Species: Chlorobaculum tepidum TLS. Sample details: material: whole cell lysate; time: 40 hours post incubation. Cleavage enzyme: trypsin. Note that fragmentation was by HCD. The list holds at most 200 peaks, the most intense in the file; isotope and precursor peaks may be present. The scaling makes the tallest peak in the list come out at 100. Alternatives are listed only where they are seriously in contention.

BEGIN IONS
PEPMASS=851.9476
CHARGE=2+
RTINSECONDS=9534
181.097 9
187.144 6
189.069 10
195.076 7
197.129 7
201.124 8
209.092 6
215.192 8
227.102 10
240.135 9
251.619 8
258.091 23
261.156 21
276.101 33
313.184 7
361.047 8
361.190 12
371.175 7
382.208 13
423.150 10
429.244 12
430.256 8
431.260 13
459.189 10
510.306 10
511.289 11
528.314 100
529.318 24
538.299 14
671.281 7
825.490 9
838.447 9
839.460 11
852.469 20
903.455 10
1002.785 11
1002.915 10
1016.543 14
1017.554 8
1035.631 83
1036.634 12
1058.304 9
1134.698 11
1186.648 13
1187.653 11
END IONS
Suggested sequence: MGSIQGLIEM[+15.9949]VPGLNK
Estimated confidence: 99%
Chemical formula: C73H127N19O23S2; Explained intensity: 50%; Backbone bonds with an ion: 8 of 15; Organism: Chlorobaculum tepidum; Measured neutral mass: 1701.881 Da; Residues the ladder does not order: M1-G2, I4-Q5, G6-L7, E9-V11, G13-L14, N15-K16
Explained peaks: y5+ (528.314) | b3+ (276.101) | y5+ M+1 (529.318) | b3-H2O+ (258.091) | y2+ (261.156) | y9+ (1016.543) | y4+ (431.260) | y11+ (1186.648) | int PGLN (382.208) | y8-CH4SO+ (839.460) | y11+ M+1 (1187.653) | y5-NH3+ (511.289) | b2+ (189.069) | y8+ (903.455) | y9+ M+1 (1017.554) | int SI (201.124) | b4-H2O+ (371.175) | int VP (197.129)